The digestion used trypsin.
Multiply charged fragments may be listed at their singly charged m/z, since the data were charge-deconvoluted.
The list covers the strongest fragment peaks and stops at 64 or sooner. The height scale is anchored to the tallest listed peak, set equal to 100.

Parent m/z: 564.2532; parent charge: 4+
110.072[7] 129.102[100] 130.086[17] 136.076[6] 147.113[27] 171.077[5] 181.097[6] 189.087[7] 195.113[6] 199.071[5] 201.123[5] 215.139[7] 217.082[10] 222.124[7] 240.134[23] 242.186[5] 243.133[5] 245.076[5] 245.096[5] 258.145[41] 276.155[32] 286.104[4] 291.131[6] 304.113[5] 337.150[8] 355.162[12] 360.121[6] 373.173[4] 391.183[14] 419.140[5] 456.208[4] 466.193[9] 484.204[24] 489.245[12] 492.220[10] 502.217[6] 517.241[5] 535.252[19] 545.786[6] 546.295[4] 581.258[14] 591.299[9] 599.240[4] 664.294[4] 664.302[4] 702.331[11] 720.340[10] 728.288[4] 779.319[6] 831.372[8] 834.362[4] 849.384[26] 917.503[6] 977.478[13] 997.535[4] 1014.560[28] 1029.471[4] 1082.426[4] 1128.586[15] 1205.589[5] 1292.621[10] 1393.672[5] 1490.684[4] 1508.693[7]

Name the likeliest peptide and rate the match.
EKDEPM[+15.9949]DTSDIKEETVDEK
Match confidence: firm, 99%
Competing matches: -

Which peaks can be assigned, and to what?
* 129.102 = y1-H2O
* 130.086 = y1-NH3
* 147.113 = y1
* 171.077 = int(TS-H2O)
* 189.087 = int(TS)
* 199.071 = int(DT-H2O)
* 201.123 = int(TV)
* 217.082 = int(DT)
* 240.134 = b2-H2O
* 242.186 = int(IK)
* 245.076 = int(DE)
* 245.096 = int(PM[+15.9949])
* 258.145 = b2
* 276.155 = y2
* 286.104 = int(DTS-H2O)
* 291.131 = b5-H2O^2
* 304.113 = int(DTS)
* 355.162 = b3-H2O
* 360.121 = int(PM[+15.9949]D)
* 373.173 = b3
* 391.183 = y3
* 419.140 = int(DTSD)
* 484.204 = b4-H2O
* 489.245 = y8^2
* 502.217 = b4
* 545.786 = y9^2
* 581.258 = b5-H2O
* 591.299 = y5
* 702.331 = y6-H2O
* 720.340 = y6
* 728.288 = b6-H2O
* 831.372 = y7-H2O
* 849.384 = y7
* 977.478 = y8
* 1205.589 = y10
* 1292.621 = y11
* 1393.672 = y12
* 1490.684 = y13-H2O
* 1508.693 = y13

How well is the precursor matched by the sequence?
The computed m/z is 564.2533; the error is therefore -0.2 ppm.

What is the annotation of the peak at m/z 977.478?
The peak at m/z 977.478 comes from y8, that is, the last 8 residues (KEETVDEK), charge 1+.